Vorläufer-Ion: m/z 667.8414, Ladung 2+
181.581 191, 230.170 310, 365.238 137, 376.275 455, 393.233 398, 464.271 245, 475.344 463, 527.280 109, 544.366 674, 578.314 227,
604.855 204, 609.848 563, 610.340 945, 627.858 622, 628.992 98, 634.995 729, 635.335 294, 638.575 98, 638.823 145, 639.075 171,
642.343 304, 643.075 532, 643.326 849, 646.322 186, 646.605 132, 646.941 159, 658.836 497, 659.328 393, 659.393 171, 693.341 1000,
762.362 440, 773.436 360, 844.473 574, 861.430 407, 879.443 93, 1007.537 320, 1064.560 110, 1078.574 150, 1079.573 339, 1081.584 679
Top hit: [TMT6plex]-YANDS[Phospho]VK[TMT6plex] (confidence 99%)
Modified residues: a TMT 6/10/11-plex tag on the N-terminus, phosphorylation on S5 and a TMT 6/10/11-plex tag on K7
Formula: C50[13C]8H94N11[15N]2O20P
Precursor mass error: -0.2 ppm
Intensity explained: 48%
Backbone bonds with an ion: 6 of 6
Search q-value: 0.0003
From protein: Uncharacterized protein (PF3D7_0529800, Q8I3H0)
Location: 1239-1245
Observed mass: 1333.668 Da
Residues the ladder does not order: none
Assignments:
| m/z | ion |
|---|---|
| 230.170 | cleaved tag |
| 365.238 | a1 |
| 376.275 | y1 |
| 393.233 | b1 |
| 464.271 | b2 |
| 475.344 | y2 |
| 544.366 | y3-H3PO4 |
| 578.314 | b3 |
| 642.343 | y3 |
| 658.836 | precursor-H2O++ |
| 659.328 | precursor-NH3++ |
| 659.393 | y4-H3PO4 |
| 693.341 | b4 |
| 762.362 | b5-H3PO4 |
| 773.436 | y5-H3PO4 |
| 844.473 | y6-H3PO4 |
| 861.430 | b6-H3PO4 |

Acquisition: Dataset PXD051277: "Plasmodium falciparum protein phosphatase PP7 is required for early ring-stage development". The sample was taken from Plasmodium falciparum 3D7. Peptides were generated by digestion with trypsin. Instrument: Orbitrap Eclipse, CID.